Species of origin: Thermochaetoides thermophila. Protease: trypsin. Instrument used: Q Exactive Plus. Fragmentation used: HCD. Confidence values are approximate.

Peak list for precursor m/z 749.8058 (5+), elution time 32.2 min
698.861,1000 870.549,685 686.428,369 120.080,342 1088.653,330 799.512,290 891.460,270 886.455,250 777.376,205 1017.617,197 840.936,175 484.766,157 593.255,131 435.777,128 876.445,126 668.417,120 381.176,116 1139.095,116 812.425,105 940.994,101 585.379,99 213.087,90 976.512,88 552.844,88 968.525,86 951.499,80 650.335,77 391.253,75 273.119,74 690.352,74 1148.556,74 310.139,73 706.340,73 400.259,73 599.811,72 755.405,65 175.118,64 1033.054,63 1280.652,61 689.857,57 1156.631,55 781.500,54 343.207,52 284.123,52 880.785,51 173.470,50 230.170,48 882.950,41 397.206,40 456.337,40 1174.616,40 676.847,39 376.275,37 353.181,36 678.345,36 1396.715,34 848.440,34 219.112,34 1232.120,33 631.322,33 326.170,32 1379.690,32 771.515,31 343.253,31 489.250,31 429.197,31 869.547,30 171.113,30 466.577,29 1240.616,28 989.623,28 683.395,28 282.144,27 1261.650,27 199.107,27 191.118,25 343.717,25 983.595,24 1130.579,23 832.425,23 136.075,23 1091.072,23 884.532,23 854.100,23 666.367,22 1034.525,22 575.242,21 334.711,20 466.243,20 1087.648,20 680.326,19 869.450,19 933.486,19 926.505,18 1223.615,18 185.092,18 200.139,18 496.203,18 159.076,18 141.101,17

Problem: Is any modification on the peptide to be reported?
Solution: Yes, a TMT 6/10/11-plex tag on the N-terminus.

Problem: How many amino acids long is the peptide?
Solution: It has 34 residues.

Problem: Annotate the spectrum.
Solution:
* 120.08 = imm F
* 159.08 = internal-TG
* 171.11 = internal-AV
* 175.12 = y(1)
* 185.09 = internal-SP
* 191.12 = internal-AF-CO
* 199.11 = internal-PT
* 213.09 = internal-PD
* 219.11 = internal-AF
* 230.17 = tag ion
* 273.12 = internal-TGN
* 284.12 = internal-PDA
* 310.14 = internal-PPD
* 326.17 = internal-PDL
* 343.21 = y(3)
* 343.25 = b(1)
* 381.18 = internal-APPD
* 397.21 = internal-APDL
* 429.20 = internal-PTTE
* 456.34 = b(2)
* 466.24 = y(13)^3
* 466.58 = y(13)^3 iso1
* 484.77 = y(9)^2
* 496.20 = internal-PDAPD
* 585.38 = b(3)
* 593.26 = internal-PPDAPD
* 599.81 = y(11)^2
* 650.34 = y(12)^2
* 666.37 = y(6)-NH3
* 668.42 = b(4)-H2O
* 683.40 = y(6)
* 686.43 = b(4)
* 689.86 = y(13)-H2O^2
* 690.35 = y(13)-NH3^2
* 698.86 = y(13)^2
* 755.41 = y(14)^2
* 771.52 = a(5)
* 781.50 = b(5)-H2O
* 799.51 = b(5)
* 812.43 = y(15)^2
* 832.43 = y(16)-NH3^2
* 840.94 = y(16)^2
* 854.10 = y(25)^3
* 870.55 = b(6)
* 882.95 = y(17)-NH3^2
* 886.46 = y(26)^3
* 891.46 = y(17)^2
* 940.99 = y(18)^2
* 951.50 = y(9)-NH3
* 968.53 = y(9)
* 976.51 = y(19)^2
* 989.62 = a(7)
* 1017.62 = b(7)
* 1033.05 = y(20)^2
* 1088.65 = b(8)
* 1130.58 = y(22)-NH3^2
* 1139.10 = y(22)^2
* 1174.62 = y(23)^2
* 1223.62 = y(24)-NH3^2
* 1232.12 = y(24)^2
* 1280.65 = y(25)^2
* 1379.69 = y(13)-NH3
* 1396.72 = y(13)

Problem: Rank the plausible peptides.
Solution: (+229.16)-LLETIAFAPPDAPDLAVTGNIPTTEPTSPSRPAR
Probability: 0.99